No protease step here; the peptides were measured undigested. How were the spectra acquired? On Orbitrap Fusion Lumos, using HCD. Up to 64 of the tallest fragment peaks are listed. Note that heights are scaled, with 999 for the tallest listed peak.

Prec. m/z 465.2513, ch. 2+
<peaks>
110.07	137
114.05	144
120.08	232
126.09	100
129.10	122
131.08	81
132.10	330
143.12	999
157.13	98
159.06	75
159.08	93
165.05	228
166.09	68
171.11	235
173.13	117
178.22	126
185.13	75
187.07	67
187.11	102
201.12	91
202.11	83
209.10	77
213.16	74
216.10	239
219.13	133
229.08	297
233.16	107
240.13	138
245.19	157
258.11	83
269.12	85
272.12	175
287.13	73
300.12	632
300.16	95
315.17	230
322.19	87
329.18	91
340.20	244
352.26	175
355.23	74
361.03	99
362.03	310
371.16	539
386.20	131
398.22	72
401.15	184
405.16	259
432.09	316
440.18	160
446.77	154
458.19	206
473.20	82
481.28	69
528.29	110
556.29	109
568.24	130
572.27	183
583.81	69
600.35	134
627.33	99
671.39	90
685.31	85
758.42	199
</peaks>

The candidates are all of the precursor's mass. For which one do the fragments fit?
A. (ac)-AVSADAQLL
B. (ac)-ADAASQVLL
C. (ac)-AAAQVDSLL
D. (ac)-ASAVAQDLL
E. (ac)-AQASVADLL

The answer is B.

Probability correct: 99%
Peak identities: {"y1+": 132.10, "y2+": 245.19, "b1+": 114.05, "b2+": 229.08, "b3+": 300.12, "b4+": 371.16, "b5+": 458.19, "b7+": 685.31, "b5-H2O+": 440.18, "b6-H2O+": 568.24, "a3+": 272.12, "int DAA": 258.11, "int ASQ-H2O": 269.12, "int ASQ": 287.13, "int SQV": 315.17, "int ASQV": 386.20}